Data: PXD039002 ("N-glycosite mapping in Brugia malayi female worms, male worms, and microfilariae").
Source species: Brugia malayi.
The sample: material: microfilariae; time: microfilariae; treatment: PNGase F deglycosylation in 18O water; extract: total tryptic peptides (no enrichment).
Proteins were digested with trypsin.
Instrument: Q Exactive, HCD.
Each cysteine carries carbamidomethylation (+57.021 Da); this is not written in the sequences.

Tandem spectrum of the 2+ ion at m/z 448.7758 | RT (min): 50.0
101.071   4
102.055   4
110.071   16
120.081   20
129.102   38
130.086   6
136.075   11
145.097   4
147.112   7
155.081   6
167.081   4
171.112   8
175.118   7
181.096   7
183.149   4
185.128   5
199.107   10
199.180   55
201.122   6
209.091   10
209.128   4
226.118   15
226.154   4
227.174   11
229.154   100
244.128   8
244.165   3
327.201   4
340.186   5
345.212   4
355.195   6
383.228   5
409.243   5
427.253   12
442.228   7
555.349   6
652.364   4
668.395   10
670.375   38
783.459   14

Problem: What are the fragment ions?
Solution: y2+ = 229.154 | y4+ = 427.253 | y5+ = 555.349 | y6+ = 670.375 | y7+ = 783.459 | b2+ = 227.174 | b6+ = 668.395 | b7++ = 383.228 | y4-H2O+ = 409.243 | y6-H2O+ = 652.364 | a2+ = 199.180 | internal PT-CO = 171.112 | internal PT-H2O = 181.096 | internal PT = 199.107 | internal KP = 226.154 | internal DK = 244.128 | internal KPT = 327.201 | internal DKPT = 442.228

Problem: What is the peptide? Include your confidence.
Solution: LLDKPTPL (0.99)

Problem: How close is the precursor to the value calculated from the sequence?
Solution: The mass error is -0.9 ppm, as the calculated m/z is 448.7762.